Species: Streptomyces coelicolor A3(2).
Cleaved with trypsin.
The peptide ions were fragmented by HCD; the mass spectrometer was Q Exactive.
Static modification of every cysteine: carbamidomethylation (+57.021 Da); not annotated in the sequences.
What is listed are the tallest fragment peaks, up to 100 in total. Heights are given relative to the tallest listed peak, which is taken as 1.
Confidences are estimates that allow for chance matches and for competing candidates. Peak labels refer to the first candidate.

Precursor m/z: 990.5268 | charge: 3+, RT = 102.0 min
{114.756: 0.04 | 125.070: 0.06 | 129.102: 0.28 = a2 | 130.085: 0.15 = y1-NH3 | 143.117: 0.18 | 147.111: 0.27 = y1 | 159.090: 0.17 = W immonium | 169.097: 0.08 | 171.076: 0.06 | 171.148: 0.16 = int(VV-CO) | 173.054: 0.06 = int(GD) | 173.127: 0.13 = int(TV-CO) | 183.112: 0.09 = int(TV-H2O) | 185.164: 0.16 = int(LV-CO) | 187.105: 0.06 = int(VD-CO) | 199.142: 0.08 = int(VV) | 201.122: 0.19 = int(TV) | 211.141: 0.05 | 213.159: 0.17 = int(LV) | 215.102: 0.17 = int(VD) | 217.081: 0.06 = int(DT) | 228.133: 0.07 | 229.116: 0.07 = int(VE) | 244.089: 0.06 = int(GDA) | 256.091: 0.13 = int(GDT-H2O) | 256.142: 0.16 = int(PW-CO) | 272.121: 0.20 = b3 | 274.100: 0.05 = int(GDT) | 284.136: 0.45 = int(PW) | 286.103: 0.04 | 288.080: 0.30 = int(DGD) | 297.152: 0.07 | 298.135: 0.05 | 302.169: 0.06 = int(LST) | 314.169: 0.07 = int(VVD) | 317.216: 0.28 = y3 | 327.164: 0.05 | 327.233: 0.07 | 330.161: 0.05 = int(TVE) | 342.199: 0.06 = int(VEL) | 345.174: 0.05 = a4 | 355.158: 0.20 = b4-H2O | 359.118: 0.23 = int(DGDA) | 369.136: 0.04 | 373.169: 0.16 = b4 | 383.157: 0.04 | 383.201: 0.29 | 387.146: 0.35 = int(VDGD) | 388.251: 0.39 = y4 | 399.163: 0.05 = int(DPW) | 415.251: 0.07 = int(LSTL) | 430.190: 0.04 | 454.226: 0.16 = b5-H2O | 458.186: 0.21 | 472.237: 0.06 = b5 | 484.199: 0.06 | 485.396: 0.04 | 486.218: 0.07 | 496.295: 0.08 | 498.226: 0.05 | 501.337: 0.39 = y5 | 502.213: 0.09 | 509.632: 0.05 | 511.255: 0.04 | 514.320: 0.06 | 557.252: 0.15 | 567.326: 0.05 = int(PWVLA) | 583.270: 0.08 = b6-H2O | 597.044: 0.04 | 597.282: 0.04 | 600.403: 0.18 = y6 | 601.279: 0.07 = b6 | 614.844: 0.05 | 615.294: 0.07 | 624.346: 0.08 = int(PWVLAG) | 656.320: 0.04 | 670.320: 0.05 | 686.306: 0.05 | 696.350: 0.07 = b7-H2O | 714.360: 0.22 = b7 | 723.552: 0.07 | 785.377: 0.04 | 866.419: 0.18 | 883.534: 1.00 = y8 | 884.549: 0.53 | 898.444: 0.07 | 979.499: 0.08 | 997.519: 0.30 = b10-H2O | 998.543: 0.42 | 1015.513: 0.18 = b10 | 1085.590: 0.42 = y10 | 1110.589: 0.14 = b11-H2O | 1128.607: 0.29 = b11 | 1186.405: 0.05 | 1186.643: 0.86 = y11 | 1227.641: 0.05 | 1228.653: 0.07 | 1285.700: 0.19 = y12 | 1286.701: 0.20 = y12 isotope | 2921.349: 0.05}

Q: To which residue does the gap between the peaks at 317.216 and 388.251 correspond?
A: That is a gap of 71.035, so it matches alanine (A) (residue mass 71.037).

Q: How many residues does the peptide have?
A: The peptide is 29 residues long.

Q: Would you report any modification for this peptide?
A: None.

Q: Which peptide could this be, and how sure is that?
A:
* VGDTVELSTLLVVDGDAVTSDPWVLAGIK (0.99)